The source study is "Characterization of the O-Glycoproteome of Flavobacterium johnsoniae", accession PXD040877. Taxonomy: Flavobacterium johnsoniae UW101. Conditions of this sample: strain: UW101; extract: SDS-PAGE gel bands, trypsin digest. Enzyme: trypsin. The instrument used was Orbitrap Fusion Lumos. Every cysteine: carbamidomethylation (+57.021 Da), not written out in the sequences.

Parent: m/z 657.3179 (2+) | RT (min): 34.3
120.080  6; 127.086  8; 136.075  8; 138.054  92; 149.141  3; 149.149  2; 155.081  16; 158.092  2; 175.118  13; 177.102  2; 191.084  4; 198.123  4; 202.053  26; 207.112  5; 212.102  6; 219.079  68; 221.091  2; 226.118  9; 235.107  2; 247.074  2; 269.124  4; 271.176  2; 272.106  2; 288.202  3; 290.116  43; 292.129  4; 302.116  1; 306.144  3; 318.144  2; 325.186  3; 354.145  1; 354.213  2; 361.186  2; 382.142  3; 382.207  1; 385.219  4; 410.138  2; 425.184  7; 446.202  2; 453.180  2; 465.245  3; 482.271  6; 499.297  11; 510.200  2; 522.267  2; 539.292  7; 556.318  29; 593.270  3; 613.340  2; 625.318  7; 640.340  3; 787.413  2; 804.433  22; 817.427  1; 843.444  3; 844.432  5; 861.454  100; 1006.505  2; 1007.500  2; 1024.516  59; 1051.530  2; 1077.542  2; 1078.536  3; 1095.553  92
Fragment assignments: 175.118 y1, 288.202 y2, 499.297 y4, 556.318 y5, 804.433 y7, 861.454 y8, 1024.516 y9, 1095.553 y10, 219.079 b2, 290.116 b3, 453.180 b4, 510.200 b5, 158.092 y1-NH3, 271.176 y2-NH3, 385.219 y3-NH3, 482.271 y4-NH3, 539.292 y5-NH3, 640.340 y6-NH3, 787.413 y7-NH3, 843.444 y8-H2O, 844.432 y8-NH3, 1006.505 y9-H2O, 1007.500 y9-NH3, 1077.542 y10-H2O, 1078.536 y10-NH3, 155.081 b2-CH4SO, 226.118 b3-CH4SO, 272.106 b3-H2O, 446.202 b5-CH4SO, 593.270 b6-CH4SO, 191.084 a2, 425.184 a4, 625.318 p-CH4SO(2+), 207.112 internal AY-CO, 212.102 internal PN, 221.091 internal YG, 235.107 internal AY, 269.124 internal GPN, 292.129 internal AYG, 306.144 internal GFT, 325.186 internal PNL, 382.142 internal M[Oxidation]AY, 382.207 internal GPNL, 120.080 imm(F), 136.075 imm(Y)
Suggested sequence: AM[Oxidation]AYGFTGPNLR [99%]
Modifications: oxidation on M2
Intensity explained: 79%
Bonds covered: 8 of 11
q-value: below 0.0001
Protein: NADH-quinone oxidoreductase subunit D (nuoD, A5FKI7)
Residues the ladder does not order: A1-M2, F6-T7, P9-N10